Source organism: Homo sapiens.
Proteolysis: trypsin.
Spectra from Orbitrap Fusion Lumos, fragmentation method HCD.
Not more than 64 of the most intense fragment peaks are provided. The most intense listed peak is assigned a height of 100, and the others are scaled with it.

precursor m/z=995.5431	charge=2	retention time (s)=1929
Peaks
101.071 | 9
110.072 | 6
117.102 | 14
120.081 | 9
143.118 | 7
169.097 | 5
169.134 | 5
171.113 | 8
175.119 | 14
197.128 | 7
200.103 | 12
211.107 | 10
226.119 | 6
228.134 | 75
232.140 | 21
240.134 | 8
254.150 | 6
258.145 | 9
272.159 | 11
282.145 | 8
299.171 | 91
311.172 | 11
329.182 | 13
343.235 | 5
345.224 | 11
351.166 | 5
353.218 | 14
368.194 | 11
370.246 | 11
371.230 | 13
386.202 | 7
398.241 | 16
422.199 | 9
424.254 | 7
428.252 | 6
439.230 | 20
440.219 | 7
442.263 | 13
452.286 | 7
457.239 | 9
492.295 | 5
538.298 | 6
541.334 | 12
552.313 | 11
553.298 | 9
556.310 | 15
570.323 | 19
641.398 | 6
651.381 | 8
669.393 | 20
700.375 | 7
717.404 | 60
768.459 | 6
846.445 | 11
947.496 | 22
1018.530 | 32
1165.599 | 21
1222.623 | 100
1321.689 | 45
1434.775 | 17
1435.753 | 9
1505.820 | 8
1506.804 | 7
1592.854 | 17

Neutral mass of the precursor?
The m/z less the proton mass (1.00728), all multiplied by 2, is 1989.072 Da.

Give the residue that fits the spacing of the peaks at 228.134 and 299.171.
Here the gap is 71.037, a match for alanine (A) with its residue mass of 71.037.

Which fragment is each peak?
175.119 y1 +R
232.140 y2 +G
345.224 y3 +L
492.295 y4 +F
717.404 y6 +PQ
846.445 y7 +E
947.496 y8 +T
1018.530 y9 +A
1165.599 y10 +F
1222.623 y11 +G
1321.689 y12 +V
1434.775 y13 +L
1505.820 y14 +A
1592.854 y15 +S
228.134 b2 +VQ
299.171 b3 +A
398.241 b4 +V
556.310 b6 +SA
669.393 b7 +L
768.459 b8 +V
700.375 y6-NH3
211.107 b2-NH3
282.145 b3-NH3
538.298 b6-H2O
651.381 b7-H2O
370.246 a4
641.398 a7
143.118 int(AV-CO)
171.113 int(AV)
200.103 int(QA)
226.119 int(PQ)
240.134 int(AVS-H2O)
254.150 int(SAL-H2O)
258.145 int(AVS)
272.159 int(SAL)
329.182 int(AVSA)
371.230 int(VSAL)
386.202 int(QAVS)
101.071 immonium Q
120.081 immonium F

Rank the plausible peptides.
- VQAVSALVGFATEPQFLGR (99%)

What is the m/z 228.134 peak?
That peak, m/z 228.134, is b2: the first 2 residues (VQ), charge 1+.

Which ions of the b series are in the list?
b2, b3, b4, b6, b7 and b8.

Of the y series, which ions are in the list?
y1, y2, y3, y4, y6, y7, y8, y9, y10, y11, y12, y13, y14 and y15.